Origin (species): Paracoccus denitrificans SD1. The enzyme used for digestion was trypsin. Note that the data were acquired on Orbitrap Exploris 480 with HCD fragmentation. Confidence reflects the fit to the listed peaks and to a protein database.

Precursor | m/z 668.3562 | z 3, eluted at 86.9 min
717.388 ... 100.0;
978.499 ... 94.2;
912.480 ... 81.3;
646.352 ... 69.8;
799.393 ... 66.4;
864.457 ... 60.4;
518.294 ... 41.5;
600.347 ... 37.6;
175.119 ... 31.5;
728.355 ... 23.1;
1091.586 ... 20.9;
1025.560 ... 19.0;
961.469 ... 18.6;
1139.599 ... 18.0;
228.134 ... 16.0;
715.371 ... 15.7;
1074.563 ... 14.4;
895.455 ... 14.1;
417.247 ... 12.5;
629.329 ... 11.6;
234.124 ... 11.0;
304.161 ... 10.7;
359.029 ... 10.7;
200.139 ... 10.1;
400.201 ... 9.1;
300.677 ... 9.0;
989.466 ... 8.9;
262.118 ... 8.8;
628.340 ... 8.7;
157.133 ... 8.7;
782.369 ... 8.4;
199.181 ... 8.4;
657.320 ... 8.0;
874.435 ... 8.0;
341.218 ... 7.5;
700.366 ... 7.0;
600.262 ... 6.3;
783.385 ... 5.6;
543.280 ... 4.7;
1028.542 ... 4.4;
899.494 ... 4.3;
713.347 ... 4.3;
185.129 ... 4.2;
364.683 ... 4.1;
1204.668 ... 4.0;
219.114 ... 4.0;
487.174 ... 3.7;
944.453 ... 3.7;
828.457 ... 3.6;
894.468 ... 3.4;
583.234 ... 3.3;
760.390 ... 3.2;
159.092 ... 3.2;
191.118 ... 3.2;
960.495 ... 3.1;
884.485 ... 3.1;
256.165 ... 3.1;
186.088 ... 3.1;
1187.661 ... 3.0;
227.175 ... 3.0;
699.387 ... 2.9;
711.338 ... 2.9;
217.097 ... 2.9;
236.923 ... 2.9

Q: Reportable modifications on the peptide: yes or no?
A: No.

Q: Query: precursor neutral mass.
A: Computed: 2002.047 Da. Method: (m/z − 1.00728) × 3.

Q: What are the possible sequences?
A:
1. AKLDDNAALLNFAQTLER, 0.99

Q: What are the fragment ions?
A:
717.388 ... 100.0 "y6";
978.499 ... 94.2 "y8";
912.480 ... 81.3 "b9";
646.352 ... 69.8 "y5";
799.393 ... 66.4 "b8";
864.457 ... 60.4 "y7";
518.294 ... 41.5 "y4";
600.347 ... 37.6 "none";
175.119 ... 31.5 "y1";
728.355 ... 23.1 "b7";
1091.586 ... 20.9 "y9";
1025.560 ... 19.0 "b10";
961.469 ... 18.6 "y8-NH3";
1139.599 ... 18.0 "b11";
228.134 ... 16.0 "LN internal";
715.371 ... 15.7 "none";
1074.563 ... 14.4 "y9-NH3";
895.455 ... 14.1 "b9-NH3";
417.247 ... 12.5 "y3";
629.329 ... 11.6 "y5-NH3";
234.124 ... 11.0 "NF-CO internal";
304.161 ... 10.7 "y2";
359.029 ... 10.7 "none";
200.139 ... 10.1 "b2";
400.201 ... 9.1 "b8²⁺";
300.677 ... 9.0 "none";
989.466 ... 8.9 "none";
262.118 ... 8.8 "NF internal";
628.340 ... 8.7 "y5-H2O";
157.133 ... 8.7 "AL-CO internal";
782.369 ... 8.4 "b8-NH3";
199.181 ... 8.4 "LL-CO internal";
657.320 ... 8.0 "b6";
874.435 ... 8.0 "none";
341.218 ... 7.5 "LLN internal";
700.366 ... 7.0 "y6-NH3";
600.262 ... 6.3 "none";
783.385 ... 5.6 "none";
543.280 ... 4.7 "b5";
1028.542 ... 4.4 "none";
899.494 ... 4.3 "none";
713.347 ... 4.3 "none";
185.129 ... 4.2 "AL internal";
364.683 ... 4.1 "b7²⁺";
1204.668 ... 4.0 "y10";
219.114 ... 4.0 "FA internal";
487.174 ... 3.7 "none";
944.453 ... 3.7 "none";
828.457 ... 3.6 "none";
894.468 ... 3.4 "b9-H2O";
583.234 ... 3.3 "none";
760.390 ... 3.2 "none";
159.092 ... 3.2 "none";
191.118 ... 3.2 "FA-CO internal";
960.495 ... 3.1 "y8-H2O";
884.485 ... 3.1 "a9";
256.165 ... 3.1 "AAL internal";
186.088 ... 3.1 "NA internal";
1187.661 ... 3.0 "none";
227.175 ... 3.0 "LL internal";
699.387 ... 2.9 "none";
711.338 ... 2.9 "b7-NH3";
217.097 ... 2.9 "none";
236.923 ... 2.9 "none"

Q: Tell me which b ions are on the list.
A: b2, b5, b6, b7, b8, b9, b10 and b11.

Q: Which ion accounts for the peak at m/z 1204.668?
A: m/z 1204.668 corresponds to y10, i.e. the last 10 residues (LLNFAQTLER), charge 1+.